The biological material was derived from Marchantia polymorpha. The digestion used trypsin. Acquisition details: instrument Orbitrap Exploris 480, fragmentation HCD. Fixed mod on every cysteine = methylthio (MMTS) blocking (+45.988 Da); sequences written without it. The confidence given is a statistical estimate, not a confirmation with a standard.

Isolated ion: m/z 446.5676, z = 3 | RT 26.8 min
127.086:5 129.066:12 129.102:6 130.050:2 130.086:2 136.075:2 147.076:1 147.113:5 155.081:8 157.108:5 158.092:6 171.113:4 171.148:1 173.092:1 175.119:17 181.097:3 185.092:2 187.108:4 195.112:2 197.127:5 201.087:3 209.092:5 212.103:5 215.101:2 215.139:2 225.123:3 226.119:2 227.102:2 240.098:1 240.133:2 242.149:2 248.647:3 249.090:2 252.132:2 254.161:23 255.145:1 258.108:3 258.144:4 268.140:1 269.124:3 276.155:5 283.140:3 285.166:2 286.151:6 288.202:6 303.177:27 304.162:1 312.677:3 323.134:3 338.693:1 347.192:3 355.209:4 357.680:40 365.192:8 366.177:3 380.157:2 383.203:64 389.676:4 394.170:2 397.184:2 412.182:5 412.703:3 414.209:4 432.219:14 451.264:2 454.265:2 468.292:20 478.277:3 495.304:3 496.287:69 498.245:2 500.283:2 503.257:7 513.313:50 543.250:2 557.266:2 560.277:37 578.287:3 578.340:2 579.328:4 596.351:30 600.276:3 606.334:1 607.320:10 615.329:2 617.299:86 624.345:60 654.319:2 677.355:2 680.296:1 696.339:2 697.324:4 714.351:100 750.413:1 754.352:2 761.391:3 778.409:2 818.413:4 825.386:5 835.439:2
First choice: RPELQPGGAEQR 99%
Elemental formula: C55H92N20O19 | Calculated monoisotopic mass: 1336.6848 Da | Precursor error: -2.8 ppm | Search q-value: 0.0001 | Observed mass: 1336.681 Da | Residues the ladder does not order: R1-P2
Fragment ions:
- internal PG-CO, 127.09
- internal GA, 129.07
- internal PG, 155.08
- y1-H2O, 157.11
- y1-NH3, 158.09
- internal AE-CO, 173.09
- y1, 175.12
- internal AE, 201.09
- internal PE-H2O, 209.09
- internal PGG, 212.10
- internal QP, 226.12
- internal PE, 227.10
- internal EQ-H2O, 240.10
- b4-NH3++, 240.13
- internal LQ, 242.15
- b4++, 248.65
- y4++, 252.13
- b2, 254.16
- internal EQ, 258.11
- internal QPG, 283.14
- y2-H2O, 285.17
- y2-NH3, 286.15
- y2, 303.18
- b5-NH3++, 304.16
- b5++, 312.68
- a3, 355.21
- y7++, 357.68
- b3-H2O, 365.19
- b3-NH3, 366.18
- b3, 383.20
- internal PGGAE, 412.18
- y8-H2O++, 412.70
- y3-H2O, 414.21
- y3, 432.22
- a4, 468.29
- b4-H2O, 478.28
- b4, 496.29
- y4, 503.26
- y5-NH3, 543.25
- y5, 560.28
- a5, 596.35
- y6-NH3, 600.28
- b5-H2O, 606.33
- b5-NH3, 607.32
- y6, 617.30
- b5, 624.35
- y7-H2O, 696.34
- y7-NH3, 697.32
- y7, 714.35
- b7-NH3, 761.39
- b8-NH3, 818.41
- y8-NH3, 825.39
- b8, 835.44